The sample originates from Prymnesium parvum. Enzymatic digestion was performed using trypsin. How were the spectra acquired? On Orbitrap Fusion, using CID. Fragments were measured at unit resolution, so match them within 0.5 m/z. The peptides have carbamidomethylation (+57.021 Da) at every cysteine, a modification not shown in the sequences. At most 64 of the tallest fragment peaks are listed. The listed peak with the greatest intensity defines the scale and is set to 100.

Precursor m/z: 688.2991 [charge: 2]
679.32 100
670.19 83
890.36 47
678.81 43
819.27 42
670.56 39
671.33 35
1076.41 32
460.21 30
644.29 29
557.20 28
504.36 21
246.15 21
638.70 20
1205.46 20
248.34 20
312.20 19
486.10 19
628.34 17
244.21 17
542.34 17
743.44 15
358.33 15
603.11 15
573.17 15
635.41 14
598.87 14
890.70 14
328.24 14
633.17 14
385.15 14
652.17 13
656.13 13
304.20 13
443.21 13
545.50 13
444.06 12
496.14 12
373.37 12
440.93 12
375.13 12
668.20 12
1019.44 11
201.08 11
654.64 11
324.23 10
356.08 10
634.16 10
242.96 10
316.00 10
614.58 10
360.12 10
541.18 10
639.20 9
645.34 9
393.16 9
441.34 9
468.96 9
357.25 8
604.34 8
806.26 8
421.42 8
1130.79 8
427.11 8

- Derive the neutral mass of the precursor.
  Neutral mass: 1374.584 Da; formula: (m/z − 1.00728) × 2.

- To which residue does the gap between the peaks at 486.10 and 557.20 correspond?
  The peaks are 71.10 apart, matching alanine (A) with residue mass 71.04.

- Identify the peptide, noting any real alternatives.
  VAEGEAEGEEEAR (99%)

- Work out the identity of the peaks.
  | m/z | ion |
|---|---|
| 679.32 | prec-H2O++ |
| 890.36 | y8 |
| 819.27 | y7 |
| 1076.41 | y10 |
| 557.20 | b6 |
| 504.36 | y4 |
| 246.15 | y2 |
| 638.70 | y12++ |
| 1205.46 | y11 |
| 486.10 | b5 |
| 743.44 | b8 |
| 633.17 | y5 |
| 375.13 | y3 |
| 668.20 | b7-H2O |
| 1019.44 | y9 |

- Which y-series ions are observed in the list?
  y2, y3, y4, y5, y7, y8, y9, y10, y11 and y12.